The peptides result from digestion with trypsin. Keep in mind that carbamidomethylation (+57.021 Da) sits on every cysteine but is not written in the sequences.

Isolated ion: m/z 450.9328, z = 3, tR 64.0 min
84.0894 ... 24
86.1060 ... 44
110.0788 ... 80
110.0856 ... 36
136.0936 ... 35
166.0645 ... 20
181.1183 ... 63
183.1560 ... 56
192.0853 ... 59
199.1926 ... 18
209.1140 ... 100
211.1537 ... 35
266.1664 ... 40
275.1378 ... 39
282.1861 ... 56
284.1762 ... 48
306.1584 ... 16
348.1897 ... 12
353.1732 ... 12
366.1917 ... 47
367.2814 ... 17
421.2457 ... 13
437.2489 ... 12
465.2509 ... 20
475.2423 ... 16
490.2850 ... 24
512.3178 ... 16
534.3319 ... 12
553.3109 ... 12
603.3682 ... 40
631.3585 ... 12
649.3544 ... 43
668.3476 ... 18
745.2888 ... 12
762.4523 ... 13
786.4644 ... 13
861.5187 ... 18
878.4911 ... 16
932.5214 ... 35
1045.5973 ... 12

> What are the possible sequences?
AHPLALVDLHHK (confidence 99%)

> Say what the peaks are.
mz,ion
266.1664,y2-H2O
282.1861,int(PLA)
284.1762,y2
306.1584,b3
366.1917,y6-NH3^2+
465.2509,int(VDLH)
490.2850,b5
603.3682,b6
631.3585,y11-H2O^2+
649.3544,y5
861.5187,y7
932.5214,y8

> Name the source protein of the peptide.
Phosphoenolpyruvate synthase (ppsA, P56070, Helicobacter pylori), residues 531 to 542.

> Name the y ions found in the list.
y2, y5, y7 and y8.

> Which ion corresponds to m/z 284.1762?
The identity of the m/z 284.1762 peak is y2: the last 2 residues (HK), charge 1+.

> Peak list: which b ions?
b3, b5 and b6.